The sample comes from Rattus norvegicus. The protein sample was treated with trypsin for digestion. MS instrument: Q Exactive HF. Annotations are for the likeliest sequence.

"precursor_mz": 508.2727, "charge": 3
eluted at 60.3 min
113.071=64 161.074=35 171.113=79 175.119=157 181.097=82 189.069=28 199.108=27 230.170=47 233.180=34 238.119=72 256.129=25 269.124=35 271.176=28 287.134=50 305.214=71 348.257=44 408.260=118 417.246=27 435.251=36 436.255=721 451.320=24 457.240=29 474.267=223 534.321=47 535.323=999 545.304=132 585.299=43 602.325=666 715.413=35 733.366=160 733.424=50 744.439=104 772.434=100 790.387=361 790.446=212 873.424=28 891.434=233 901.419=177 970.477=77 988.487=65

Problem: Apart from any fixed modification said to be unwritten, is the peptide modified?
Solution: Yes, a TMTpro tag on the N-terminus.

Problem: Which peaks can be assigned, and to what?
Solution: y1+ (175.119), y3+ (417.246), y4+ (474.267), y5+ (545.304), y6+ (602.325), y7+ (733.366), y8+ (790.387), y9+ (891.434), y10+ (988.487), b1+ (436.255), b2+ (535.323), b4+ (733.424), b5+ (790.446), y2-NH3+ (287.134), y4-NH3+ (457.240), y6-NH3+ (585.299), y9-H2O+ (873.424), y10-H2O+ (970.477), b4-H2O+ (715.413), b5-H2O+ (772.434), a1+ (408.260), int GM-CO (161.074), int GL (171.113), int PT-H2O (181.097), int GM (189.069), int PT (199.108), int PTG-H2O (238.119), int PTG (256.129), cleaved tag (305.214)

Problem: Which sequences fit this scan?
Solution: [+304.2071]-MVPTGMGAGLER
Reliability: 99%
Competing matches: none found